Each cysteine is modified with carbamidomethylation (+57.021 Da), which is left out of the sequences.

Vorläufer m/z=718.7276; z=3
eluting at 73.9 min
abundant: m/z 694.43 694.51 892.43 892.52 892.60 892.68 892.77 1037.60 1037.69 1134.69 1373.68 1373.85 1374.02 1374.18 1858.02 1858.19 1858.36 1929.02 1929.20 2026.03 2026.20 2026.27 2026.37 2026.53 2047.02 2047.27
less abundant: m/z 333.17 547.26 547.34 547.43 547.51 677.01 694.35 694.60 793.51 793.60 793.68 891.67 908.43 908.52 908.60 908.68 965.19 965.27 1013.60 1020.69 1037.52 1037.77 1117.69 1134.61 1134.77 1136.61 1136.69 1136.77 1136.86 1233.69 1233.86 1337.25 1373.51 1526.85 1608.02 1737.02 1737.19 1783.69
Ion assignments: 2026.37: y19 | 892.60: y8 | 1858.19: y17 | 1929.20: y18 | 694.43: y6 | 1134.69: b11 | 965.19: y18^2 | 547.43: b5 | 1013.60: y19^2 | 1608.02: y15 | 1020.69: y9 | 1117.69: b11-NH3
Suggested sequence: KPASYNGIVGFKPTYGVISR
Confidence: 90%
Bonds covered: 7 of 19
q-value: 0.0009
Source protein: Amidase family protein (TS59_0837, A0AAE2EI44)
Protein positions: 178-197
Precursor neutral mass: 2153.161 Da
Order not fixed by the main ion series: S4-Y5, N6-F11, P13-T14, Y15-R20

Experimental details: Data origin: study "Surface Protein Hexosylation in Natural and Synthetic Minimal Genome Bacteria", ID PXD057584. Species listed for the study: Mycoplasmoides genitalium G37 and Mycoplasma mycoides subsp. capri str. GM12. Stationary-phase cells grown in SP4 with maltose, PBS-washed, osmotically lysed, membranes pelleted at 36,000 x g; Rapigest, reduction/alkylation, trypsin/Lys-C digest, C18 cleanup; nanoLC C18 on Orbitrap Velos Pro, top-18 CID DDA. Recorded for this sample: strain: JCVI-Syn3A; material: membrane-enriched cell fraction; genotype: synthetic minimal genome; medium: SP4 medium with 3 mg/mL maltose; time: stationary phase; extract: trypsin/Lys-C digest, C18 cleanup. Proteins were digested with trypsin. Spectra were acquired on LTQ Orbitrap Velos Pro. Expect fragment mass errors of up to 0.5 m/z.